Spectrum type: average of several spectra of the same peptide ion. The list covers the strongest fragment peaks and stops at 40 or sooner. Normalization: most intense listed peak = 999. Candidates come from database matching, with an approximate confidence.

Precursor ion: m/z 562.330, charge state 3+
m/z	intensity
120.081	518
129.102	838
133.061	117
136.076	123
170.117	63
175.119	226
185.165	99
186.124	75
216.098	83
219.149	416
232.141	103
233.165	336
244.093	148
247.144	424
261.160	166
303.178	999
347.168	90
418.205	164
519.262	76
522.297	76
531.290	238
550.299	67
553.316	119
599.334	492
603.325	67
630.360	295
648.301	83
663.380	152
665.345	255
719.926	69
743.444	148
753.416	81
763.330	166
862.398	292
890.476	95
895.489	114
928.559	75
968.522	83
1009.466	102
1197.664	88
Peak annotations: F immonium 120.081, y1 175.119, int. GK 186.124, int. N[Deamidated]Q-CO 216.098, a2 219.149, int. FI-CO 233.165, int. N[Deamidated]Q 244.093, b2 247.144, int. FI 261.160, y2 303.178, y3 418.205, y9(2+) 522.297, y4 531.290, y11(2+) 599.334, y5 630.360, y12(2+) 663.380, y13(2+) 719.926, y6 743.444, y8 928.559, y11 1197.664
Assignment: VFIKPGN[Deamidated]GKIVIN[Deamidated]QR 99%
Protein: Small ribosomal subunit protein uS9 (rpsI, P0A7X3)
Residues: 19-33
Taxon: Escherichia coli

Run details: The sample was taken from Escherichia coli. The method of fragmentation was HCD.